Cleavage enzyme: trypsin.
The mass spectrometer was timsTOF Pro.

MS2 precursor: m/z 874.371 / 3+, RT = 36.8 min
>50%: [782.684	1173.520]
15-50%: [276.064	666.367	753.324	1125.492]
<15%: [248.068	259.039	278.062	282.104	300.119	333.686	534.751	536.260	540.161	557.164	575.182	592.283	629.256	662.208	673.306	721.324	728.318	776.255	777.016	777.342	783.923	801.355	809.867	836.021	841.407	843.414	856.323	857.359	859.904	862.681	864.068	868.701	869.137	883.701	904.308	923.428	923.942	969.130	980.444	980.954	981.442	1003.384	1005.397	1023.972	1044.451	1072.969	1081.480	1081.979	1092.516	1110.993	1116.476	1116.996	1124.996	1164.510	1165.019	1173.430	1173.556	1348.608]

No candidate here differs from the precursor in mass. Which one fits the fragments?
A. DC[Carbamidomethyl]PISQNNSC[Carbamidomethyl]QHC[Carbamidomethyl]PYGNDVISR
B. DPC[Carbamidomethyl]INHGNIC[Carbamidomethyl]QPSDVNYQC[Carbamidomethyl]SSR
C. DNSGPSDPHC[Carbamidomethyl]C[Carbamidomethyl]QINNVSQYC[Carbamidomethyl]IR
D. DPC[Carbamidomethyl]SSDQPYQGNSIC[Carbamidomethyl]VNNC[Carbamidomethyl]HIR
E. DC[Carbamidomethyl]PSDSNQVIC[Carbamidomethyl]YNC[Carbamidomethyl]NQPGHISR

E

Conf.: 99%
Assigned peaks: 248.068 [a2+], 276.064 [b2+], 300.119 [int PSD], 333.686 [y6++], 534.751 [y9++], 557.164 [b5-H2O+], 575.182 [b5+], 629.256 [int PSDSNQ], 662.208 [b6+], 666.367 [y6+], 673.306 [y11++], 753.324 [y12++], 776.255 [b7+], 782.684 [y20+++], 801.355 [y13-NH3++], 809.867 [y13++], 868.701 [prec-NH3+++], 904.308 [b8+], 923.428 [y15++], 980.444 [y16++], 980.954 [y16++ isotope], 1003.384 [b9+], 1023.972 [y17++], 1072.969 [y18-NH3++], 1081.480 [y18++], 1081.979 [y18++ isotope], 1116.476 [b10+], 1124.996 [y19++], 1125.492 [y19++ isotope], 1165.019 [y20-NH3++], 1173.520 [y20++]